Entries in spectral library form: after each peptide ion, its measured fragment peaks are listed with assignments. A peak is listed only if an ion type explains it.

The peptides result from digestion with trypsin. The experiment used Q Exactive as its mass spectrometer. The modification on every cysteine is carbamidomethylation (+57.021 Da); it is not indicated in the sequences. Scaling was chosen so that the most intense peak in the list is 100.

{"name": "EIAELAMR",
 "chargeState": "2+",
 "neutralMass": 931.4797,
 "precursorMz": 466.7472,
 "mass": [84.045,86.097,102.056,104.053,112.087,158.093,173.092,175.119,201.087,215.139,225.123,243.134,289.133,296.161,306.160,314.171,360.171,377.197,490.282,601.316,619.324,690.363],
 "y": [12,100,19,4,3,14,7,30,18,51,6,8,8,8,9,7,5,29,57,10,33,79],
 "assignment": ["E-H2O immonium","L/I immonium","a1","M immonium","R-NH3 immonium","y1-NH3","internal-AE-CO","y1","internal-AE","a2","b2-H2O","b2","y2-NH3","b3-H2O","y2","b3","y3-NH3","y3","y4","y5-H2O","y5","y6"]}
P(correct): 0.99

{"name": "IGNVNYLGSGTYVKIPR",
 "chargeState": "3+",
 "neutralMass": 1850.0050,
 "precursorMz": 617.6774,
 "mass": [171.110,175.119,272.172,285.156,385.256,513.352,612.422,775.487,933.555,1020.585,1077.606,1190.693,1353.746,1467.794,1566.859,1737.924],
 "y": [15,9,12,14,6,11,9,8,16,13,100,56,20,22,6,10],
 "assignment": ["b2","y1","y2","b3","y3","y4","y5","y6","y8","y9","y10","y11","y12","y13","y14","y16"]}
P(correct): 0.99

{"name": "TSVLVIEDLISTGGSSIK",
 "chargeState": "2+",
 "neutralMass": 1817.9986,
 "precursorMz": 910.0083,
 "mass": [129.102,147.113,171.076,185.165,189.088,213.160,270.145,288.157,358.160,383.228,399.261,401.241,500.316,548.306,649.353,736.384,962.556,1319.714,1418.766,1419.781],
 "y": [18,18,19,16,12,24,92,71,19,18,13,56,11,28,13,100,16,42,17,19],
 "assignment": ["y1-H2O","y1","b2-H2O","internal-VL-CO","b2","internal-VL","b3-H2O","b3","internal-IED","b4-H2O","internal-SVLV","b4","b5","y6","y7","y8","y10","y13","y14","y14 13C"]}
P(correct): 0.99